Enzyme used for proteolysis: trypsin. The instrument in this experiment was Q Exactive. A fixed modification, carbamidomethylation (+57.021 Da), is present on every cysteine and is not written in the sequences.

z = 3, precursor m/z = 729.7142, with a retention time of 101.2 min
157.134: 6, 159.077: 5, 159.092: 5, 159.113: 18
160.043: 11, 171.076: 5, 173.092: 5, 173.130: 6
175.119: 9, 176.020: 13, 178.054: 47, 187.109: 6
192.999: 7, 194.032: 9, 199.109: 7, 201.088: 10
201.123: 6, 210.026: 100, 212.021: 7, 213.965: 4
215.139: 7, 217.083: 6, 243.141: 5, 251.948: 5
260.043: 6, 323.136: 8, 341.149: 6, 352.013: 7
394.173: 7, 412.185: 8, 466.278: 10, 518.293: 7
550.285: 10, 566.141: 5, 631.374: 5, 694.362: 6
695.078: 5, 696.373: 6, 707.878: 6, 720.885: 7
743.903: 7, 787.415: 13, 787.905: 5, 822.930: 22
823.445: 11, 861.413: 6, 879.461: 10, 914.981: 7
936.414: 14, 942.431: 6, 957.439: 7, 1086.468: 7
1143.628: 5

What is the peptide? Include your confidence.
EAASALASVEDQQQKLTLER - very high

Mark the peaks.
822.930 (y_14^2), 787.415 (y_13^2), 879.461 (y_15^2), 201.088 (b_2), 175.119 (y_1), 412.185 (b_5-H2O), 743.903 (y_12^2), 518.293 (y_4), 914.981 (y_16^2), 341.149 (b_4-H2O), 694.362 (y_11^2), 1143.628 (y_9), 631.374 (y_5), 173.092 (a_2)

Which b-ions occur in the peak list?
b2.

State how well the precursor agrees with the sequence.
Compared with the calculated m/z (729.7132), the error amounts to +1.3 ppm.